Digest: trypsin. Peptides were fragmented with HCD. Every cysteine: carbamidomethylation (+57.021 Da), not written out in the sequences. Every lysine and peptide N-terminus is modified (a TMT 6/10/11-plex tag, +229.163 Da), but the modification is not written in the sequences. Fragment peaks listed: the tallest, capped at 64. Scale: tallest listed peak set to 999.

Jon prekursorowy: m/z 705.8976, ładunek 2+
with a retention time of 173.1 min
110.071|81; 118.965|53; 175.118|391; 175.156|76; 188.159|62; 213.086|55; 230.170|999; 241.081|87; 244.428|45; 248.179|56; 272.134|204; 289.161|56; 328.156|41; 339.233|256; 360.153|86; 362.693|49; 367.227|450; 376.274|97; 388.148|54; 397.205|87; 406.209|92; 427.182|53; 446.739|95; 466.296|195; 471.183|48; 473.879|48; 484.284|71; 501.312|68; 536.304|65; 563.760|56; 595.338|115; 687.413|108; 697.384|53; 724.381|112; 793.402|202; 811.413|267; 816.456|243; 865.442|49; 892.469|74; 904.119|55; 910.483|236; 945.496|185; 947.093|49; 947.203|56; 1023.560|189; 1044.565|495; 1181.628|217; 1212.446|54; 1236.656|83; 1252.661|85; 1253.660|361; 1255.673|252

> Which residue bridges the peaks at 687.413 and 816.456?
A difference of 129.043 is observed; it matches glutamate (E), residue mass 129.043.

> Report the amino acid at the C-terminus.
Arginine (R).

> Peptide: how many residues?
10 residues in total.

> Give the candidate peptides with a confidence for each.
HVEESVLVNR
Estimated confidence: 99%

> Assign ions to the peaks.
110.07 -> imm(H), 175.12 -> y1, 230.17 -> cleaved tag, 272.13 -> y2-NH3, 289.16 -> y2, 339.23 -> a1, 367.23 -> b1, 397.21 -> b5-H2O^2+, 406.21 -> b5^2+, 446.74 -> b6-H2O^2+, 466.30 -> b2, 484.28 -> y4-NH3, 501.31 -> y4, 595.34 -> b3, 687.41 -> y6, 697.38 -> parent-NH3^2+, 724.38 -> b4, 793.40 -> b5-H2O, 811.41 -> b5, 816.46 -> y7, 892.47 -> b6-H2O, 910.48 -> b6, 945.50 -> y8, 1023.56 -> b7, 1044.57 -> y9

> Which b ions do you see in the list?
b1, b2, b3, b4, b5, b6 and b7.

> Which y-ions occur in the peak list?
y1, y2, y4, y6, y7, y8 and y9.